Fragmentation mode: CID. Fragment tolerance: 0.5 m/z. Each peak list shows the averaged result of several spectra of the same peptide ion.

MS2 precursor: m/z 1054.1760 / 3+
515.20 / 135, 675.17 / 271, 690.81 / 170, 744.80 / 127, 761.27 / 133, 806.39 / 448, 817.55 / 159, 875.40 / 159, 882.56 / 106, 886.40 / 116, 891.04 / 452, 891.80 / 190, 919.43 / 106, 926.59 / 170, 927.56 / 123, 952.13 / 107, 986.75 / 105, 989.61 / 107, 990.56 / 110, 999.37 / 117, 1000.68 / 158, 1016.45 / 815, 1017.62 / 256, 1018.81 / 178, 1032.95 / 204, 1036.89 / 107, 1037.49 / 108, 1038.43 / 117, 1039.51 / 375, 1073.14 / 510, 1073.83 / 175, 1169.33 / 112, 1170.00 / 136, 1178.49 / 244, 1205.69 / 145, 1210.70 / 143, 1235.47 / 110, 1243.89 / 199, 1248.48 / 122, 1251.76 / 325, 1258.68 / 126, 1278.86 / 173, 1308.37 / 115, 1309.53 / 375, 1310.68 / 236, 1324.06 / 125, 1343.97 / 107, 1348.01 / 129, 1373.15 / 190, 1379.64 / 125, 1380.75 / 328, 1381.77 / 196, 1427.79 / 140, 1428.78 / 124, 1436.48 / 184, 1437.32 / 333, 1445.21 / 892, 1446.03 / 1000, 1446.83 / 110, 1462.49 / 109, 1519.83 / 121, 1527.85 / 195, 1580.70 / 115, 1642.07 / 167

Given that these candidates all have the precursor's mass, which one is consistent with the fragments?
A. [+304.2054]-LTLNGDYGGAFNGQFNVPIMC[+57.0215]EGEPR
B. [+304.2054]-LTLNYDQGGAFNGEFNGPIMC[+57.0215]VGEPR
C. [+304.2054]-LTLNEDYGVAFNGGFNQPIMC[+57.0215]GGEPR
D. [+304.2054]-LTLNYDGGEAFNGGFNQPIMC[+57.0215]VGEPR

Answer: C, [+304.2054]-LTLNEDYGVAFNGGFNQPIMC[+57.0215]GGEPR. Compare the matched b and y ions: 2 for A, 0 for B, 18 for C and 0 for D.

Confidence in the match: high, 99%
Matched peaks: 515.20 = y5 | 675.17 = y6 | 806.39 = y7 | 817.55 = y15^2 | 875.40 = b5 | 891.04 = y16^2 | 919.43 = y8 | 926.59 = y17^2 | 952.13 = b15^2 | 990.56 = b6 | 999.37 = y9-NH3 | 1016.45 = y9 | 1017.62 = y9 iso1 | 1073.14 = b17^2 | 1169.33 = b19-H2O^2 | 1178.49 = b19^2 | 1210.70 = b8 | 1243.89 = b20^2 | 1258.68 = y11 | 1309.53 = b9 | 1310.68 = b9 iso1 | 1324.06 = b21^2 | 1380.75 = b10 or b23^2 | 1445.21 = b24^2 | 1462.49 = y13 | 1519.83 = y14 | 1527.85 = b11